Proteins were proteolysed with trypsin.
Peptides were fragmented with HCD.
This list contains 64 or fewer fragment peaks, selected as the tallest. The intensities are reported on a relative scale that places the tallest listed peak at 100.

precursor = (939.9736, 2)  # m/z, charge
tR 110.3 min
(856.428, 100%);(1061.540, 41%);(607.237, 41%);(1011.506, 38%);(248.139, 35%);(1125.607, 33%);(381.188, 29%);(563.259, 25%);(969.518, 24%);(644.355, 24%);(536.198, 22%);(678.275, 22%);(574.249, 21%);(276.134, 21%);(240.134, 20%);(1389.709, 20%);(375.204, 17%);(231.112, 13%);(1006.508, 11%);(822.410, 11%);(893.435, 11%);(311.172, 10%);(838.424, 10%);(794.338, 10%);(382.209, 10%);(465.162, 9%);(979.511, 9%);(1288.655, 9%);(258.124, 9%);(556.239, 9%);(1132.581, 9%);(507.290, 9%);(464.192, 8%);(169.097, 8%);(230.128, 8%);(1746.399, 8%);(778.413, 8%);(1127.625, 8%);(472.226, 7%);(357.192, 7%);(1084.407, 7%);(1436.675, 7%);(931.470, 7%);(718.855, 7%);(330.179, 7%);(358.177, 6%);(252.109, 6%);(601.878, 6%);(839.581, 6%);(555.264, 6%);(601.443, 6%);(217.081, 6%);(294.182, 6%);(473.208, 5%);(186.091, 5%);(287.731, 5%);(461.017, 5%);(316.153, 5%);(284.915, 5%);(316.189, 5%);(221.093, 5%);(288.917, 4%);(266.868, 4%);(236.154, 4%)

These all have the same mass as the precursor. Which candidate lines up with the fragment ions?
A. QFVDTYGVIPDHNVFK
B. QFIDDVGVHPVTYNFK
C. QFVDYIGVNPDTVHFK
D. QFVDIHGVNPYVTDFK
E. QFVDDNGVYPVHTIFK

(A)
b and y ions matched in the spectrum: 10 for A, 3 for B, 4 for C, 4 for D and 4 for E.

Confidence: almost certain, 99%
Matched peaks:
- 856.428: y7
- 248.139: a2
- 1125.607: y10
- 563.259: int. PDHNV
- 969.518: y8
- 644.355: y5
- 574.249: b5-NH3
- 276.134: b2
- 1389.709: y12
- 375.204: b3
- 1006.508: b9-NH3
- 838.424: y7-H2O
- 794.338: b7-NH3
- 1288.655: y11
- 258.124: b2-H2O
- 507.290: y4
- 464.192: int. PDHN
- 472.226: b4-H2O
- 357.192: b3-H2O
- 931.470: precursor-NH3^2
- 358.177: b3-NH3
- 252.109: int. HN
- 217.081: int. DT
- 294.182: y2
- 473.208: b4-NH3
- 316.153: int. VDT
- 221.093: int. YG